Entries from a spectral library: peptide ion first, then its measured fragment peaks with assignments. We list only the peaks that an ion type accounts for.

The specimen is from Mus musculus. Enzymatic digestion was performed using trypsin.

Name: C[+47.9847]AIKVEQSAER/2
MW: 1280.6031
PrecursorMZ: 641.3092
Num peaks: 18
175.119 17 y1
228.170 3 internal-KV
242.186 6 internal-IK
308.126 5 a3
336.123 8 b3
357.213 3 internal-KVE
462.231 11 y4
464.218 4 b4
464.743 5 y8-H2O++
465.238 13 y8-NH3++
473.751 100 y8++
530.294 31 y9++
565.810 13 y10++
590.288 17 y5
701.318 3 y6-H2O
719.331 50 y6
818.399 69 y7
946.498 12 y8
Confidence: 0.90

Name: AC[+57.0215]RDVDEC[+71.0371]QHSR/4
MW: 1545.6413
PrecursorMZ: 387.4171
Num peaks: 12
101.071 17 imm(Q)
102.055 23 imm(E)
110.071 39 imm(H)
112.087 11 imm(R-NH3)
175.119 100 y1
262.151 24 y2
351.163 13 y5++
399.210 26 y3
492.541 13 y11+++
509.262 30 y4-H2O
527.267 11 y4
701.313 10 y5
Confidence: 0.90